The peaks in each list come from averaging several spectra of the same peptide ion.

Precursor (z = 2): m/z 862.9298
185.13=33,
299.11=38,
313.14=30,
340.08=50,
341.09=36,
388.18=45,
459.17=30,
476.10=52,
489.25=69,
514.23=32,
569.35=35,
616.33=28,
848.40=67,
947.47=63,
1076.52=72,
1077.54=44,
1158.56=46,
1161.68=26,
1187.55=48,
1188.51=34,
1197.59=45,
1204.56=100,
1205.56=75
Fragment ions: 388.18 y4 | 489.25 y5 +T | 848.40 y8 +MVE | 947.47 y9 +V | 1076.52 y10 +E | 1204.56 y11 +Q | 299.11 y3-H2O | 1077.54 y10 13C | 1205.56 y11 13C
Candidate sequences:
1. YGNSVQEVMVETALGK, 90%
Modified residues: none
Elemental formula: C74H121N19O26S
Calculated monoisotopic mass: 1723.8451 Da
Backbone bonds with an ion: 6 of 15
Order taken from the database: Y1-V5, M9-E11, A13-K16

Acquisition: The sample was taken from Zea mays. The experiment used HCD for fragmentation. Fragment masses are of low resolution, good to about 0.5 m/z.